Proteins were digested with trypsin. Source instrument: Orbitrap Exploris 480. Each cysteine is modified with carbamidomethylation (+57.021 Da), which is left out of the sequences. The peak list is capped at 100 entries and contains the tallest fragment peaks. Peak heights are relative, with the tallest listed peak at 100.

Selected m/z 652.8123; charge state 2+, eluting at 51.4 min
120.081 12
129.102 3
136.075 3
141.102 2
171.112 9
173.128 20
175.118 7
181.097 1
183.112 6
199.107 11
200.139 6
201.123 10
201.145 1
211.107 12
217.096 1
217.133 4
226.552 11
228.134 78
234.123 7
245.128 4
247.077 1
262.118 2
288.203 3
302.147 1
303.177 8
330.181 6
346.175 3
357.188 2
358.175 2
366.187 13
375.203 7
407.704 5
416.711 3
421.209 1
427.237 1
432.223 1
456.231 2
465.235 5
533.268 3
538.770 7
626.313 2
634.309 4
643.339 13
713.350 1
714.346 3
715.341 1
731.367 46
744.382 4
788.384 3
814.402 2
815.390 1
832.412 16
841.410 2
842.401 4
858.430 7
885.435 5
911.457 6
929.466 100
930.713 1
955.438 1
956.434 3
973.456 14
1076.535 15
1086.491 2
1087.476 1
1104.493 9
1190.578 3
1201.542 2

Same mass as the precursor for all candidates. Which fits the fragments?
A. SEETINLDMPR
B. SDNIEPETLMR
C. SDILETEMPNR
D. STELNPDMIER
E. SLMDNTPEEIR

E, sequence SLMDNTPEEIR. Ion types: b and y; matched: 1 for A, 1 for B, 1 for C, 1 for D and 8 for E.

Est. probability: 0.99
Peak assignments: 175.118 y1 +R, 288.203 y2 +I, 643.339 y5 +PEE, 744.382 y6 +T, 858.430 y7 +N, 973.456 y8 +D, 1104.493 y9 +M, 201.123 b2 +SL, 626.313 y5-17, 841.410 y7-17, 421.209 y7-17^2, 955.438 y8-18, 956.434 y8-17, 1086.491 y9-18, 1087.476 y9-17, 183.112 b2-18, 173.128 a2